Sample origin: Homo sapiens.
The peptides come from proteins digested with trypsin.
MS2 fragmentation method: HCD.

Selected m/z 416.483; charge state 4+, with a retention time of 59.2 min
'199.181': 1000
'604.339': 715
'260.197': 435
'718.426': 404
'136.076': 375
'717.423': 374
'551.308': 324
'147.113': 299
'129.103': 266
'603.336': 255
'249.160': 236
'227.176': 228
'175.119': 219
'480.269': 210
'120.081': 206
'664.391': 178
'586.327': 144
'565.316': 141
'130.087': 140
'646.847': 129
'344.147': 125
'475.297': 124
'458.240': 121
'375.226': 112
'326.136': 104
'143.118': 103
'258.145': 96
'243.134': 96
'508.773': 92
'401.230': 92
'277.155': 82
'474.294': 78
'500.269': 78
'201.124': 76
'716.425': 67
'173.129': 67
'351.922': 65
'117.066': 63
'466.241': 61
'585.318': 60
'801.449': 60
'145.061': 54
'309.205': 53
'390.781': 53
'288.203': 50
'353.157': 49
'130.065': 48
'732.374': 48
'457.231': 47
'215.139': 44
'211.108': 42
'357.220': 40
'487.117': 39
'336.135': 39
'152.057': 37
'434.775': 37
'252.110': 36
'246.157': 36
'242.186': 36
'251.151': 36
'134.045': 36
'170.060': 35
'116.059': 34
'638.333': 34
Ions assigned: 117.066 [a2]; 136.076 [Imm-Y]; 145.061 [b2]; 175.119 [y1]; 246.157 [y2]; 258.145 [b3]; 353.157 [internal TNH]; 401.230 [y7++]; 466.241 [internal LTNH]; 480.269 [y4]; 500.269 [b9++]; 508.773 [y9++]; 551.308 [y5]; 565.316 [y10++]; 638.333 [y11-NH3++]; 646.847 [y11++]; 664.391 [y6]; 801.449 [y7]
Best candidate: SGLIYLTNHIAPHAR
ID confidence: secure
Other contenders: none
Chemical formula: C75H119N23O20
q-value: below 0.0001
Taxon: Homo sapiens
Observed mass: 1661.903 Da
Order taken from the database: S1-G2, T7-N8, P12-H13